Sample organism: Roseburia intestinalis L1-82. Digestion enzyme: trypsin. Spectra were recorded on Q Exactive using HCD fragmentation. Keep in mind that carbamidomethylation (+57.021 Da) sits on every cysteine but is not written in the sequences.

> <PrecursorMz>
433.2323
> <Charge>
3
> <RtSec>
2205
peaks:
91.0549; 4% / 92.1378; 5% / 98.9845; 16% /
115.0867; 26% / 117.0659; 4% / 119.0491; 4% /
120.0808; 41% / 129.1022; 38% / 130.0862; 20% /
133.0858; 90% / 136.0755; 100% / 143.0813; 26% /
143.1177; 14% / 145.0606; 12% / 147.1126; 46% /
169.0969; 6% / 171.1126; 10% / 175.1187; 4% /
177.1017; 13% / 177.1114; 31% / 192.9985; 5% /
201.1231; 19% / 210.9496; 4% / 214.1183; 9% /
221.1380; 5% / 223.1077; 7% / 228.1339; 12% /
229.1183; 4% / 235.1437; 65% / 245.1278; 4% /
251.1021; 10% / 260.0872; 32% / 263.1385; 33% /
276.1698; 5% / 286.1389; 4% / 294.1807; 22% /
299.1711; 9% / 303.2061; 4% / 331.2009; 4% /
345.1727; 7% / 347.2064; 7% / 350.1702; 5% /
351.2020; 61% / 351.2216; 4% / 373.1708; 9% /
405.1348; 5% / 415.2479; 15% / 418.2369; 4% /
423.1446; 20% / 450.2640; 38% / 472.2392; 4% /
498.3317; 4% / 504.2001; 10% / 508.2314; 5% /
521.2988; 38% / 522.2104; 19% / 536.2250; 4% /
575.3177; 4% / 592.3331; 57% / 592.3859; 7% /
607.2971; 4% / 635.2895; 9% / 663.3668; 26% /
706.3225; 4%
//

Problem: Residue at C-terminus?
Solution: That is lysine (K).

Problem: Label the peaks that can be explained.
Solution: y1 +K 147.1126, y2 +F 294.1807, y3 +G 351.2020, b2 +VY 263.1385, b3 +S 350.1702, y1-H2O 129.1022, y1-NH3 130.0862, y2-H2O 276.1698, y6-NH3 575.3177, b2-H2O 245.1278, a2 235.1437, internal-AA-CO 115.0867, internal-SG-CO 117.0659, internal-AA 143.0813, internal-AV-CO 143.1177, internal-SG 145.0606, internal-AV 171.1126, internal-DI-CO 201.1231, internal-AAA 214.1183, internal-YS-CO 223.1077, internal-AVG 228.1339, internal-DI 229.1183, internal-YS 251.1021, internal-SGD 260.0872, internal-GDI 286.1389, internal-AAVG 299.1711, internal-SGDI 373.1708, imm F 120.0808, imm Y 136.0755

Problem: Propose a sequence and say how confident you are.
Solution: VYSGDIAAAVGFK
Confidence: 99%